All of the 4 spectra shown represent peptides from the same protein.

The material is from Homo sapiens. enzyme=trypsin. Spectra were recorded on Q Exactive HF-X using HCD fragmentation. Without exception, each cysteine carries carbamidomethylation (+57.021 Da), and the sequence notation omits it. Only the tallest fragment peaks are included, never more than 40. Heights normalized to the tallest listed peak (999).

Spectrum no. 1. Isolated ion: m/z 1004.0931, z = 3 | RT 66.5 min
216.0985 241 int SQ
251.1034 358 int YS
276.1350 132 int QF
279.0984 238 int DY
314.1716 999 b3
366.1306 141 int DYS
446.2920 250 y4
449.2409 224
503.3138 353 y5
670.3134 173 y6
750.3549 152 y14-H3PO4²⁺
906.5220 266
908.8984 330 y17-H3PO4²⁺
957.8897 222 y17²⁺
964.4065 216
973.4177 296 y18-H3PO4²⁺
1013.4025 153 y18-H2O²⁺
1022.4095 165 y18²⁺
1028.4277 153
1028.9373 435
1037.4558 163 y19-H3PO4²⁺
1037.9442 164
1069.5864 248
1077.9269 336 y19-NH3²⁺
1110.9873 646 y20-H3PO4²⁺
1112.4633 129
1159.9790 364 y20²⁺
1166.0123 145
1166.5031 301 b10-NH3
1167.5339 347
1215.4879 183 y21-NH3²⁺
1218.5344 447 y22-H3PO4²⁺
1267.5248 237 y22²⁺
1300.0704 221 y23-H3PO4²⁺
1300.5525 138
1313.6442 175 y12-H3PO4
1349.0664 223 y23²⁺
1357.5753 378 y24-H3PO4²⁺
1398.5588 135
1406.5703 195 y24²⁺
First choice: VVDYSQFQESDDADEDYGR(+6)DS(ph)GPPTK(+4)
Conf.: very strong, 98%

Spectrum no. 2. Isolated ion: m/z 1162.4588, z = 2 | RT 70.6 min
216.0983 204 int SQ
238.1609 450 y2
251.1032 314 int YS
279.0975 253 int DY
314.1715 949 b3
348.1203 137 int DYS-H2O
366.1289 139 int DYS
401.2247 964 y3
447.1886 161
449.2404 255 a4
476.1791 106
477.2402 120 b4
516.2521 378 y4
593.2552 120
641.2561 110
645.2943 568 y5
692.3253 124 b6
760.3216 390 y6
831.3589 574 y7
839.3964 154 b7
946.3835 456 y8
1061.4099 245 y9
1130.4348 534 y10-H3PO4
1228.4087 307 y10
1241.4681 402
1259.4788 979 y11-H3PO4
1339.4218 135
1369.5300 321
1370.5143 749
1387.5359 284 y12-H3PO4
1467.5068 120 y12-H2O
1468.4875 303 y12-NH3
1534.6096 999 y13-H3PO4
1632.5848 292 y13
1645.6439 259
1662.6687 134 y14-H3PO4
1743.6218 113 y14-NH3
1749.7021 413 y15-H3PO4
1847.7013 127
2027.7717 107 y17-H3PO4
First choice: VVDYSQFQES(ph)DDADEDYGR(+6)
Conf.: very strong, 99%

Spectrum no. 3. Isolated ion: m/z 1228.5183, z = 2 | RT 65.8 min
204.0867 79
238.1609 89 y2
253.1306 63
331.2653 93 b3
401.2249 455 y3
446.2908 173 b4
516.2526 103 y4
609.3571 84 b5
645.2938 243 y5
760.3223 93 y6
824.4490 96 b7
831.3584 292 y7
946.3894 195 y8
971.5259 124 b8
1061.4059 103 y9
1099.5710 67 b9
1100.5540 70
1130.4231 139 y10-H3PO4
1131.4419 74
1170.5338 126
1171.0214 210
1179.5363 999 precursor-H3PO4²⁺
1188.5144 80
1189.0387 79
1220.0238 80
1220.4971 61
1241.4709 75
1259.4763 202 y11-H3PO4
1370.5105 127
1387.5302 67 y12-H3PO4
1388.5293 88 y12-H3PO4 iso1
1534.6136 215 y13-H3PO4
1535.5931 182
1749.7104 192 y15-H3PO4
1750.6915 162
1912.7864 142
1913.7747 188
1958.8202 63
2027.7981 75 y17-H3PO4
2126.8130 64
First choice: K(+4)VVDYSQFQES(ph)DDADEDYGR(+6)
Conf.: very strong, 99%

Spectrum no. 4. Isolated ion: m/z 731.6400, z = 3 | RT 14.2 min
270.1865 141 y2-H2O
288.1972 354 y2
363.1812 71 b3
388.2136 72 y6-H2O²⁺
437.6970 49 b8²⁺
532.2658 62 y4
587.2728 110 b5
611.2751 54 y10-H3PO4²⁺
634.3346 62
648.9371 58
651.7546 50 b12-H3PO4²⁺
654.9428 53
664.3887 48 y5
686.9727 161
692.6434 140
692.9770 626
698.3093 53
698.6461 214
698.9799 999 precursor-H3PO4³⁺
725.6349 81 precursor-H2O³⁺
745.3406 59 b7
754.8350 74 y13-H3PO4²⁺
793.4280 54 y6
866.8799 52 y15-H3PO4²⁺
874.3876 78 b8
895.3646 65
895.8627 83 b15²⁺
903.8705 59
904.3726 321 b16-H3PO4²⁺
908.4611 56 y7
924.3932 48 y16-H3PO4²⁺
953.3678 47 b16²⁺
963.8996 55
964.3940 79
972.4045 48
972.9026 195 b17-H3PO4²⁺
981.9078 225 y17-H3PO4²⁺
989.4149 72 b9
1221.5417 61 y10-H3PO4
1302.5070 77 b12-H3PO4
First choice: K(+4)DDSHSAEDS(ph)EDEK(+4)EDHK(+4)
Conf.: very strong, 99%

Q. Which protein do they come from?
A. Nuclear ubiquitous casein and cyclin-dependent kinase substrate 1 (NUCKS1, Q9H1E3).

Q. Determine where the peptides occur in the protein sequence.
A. KVVDYSQFQESDDADEDYGR (9-28), VVDYSQFQESDDADEDYGR (10-28), VVDYSQFQESDDADEDYGRDSGPPTK (10-35), KDDSHSAEDSEDEKEDHK (70-87).

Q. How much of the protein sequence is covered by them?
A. Sequence coverage: 45/243 residues, 19%.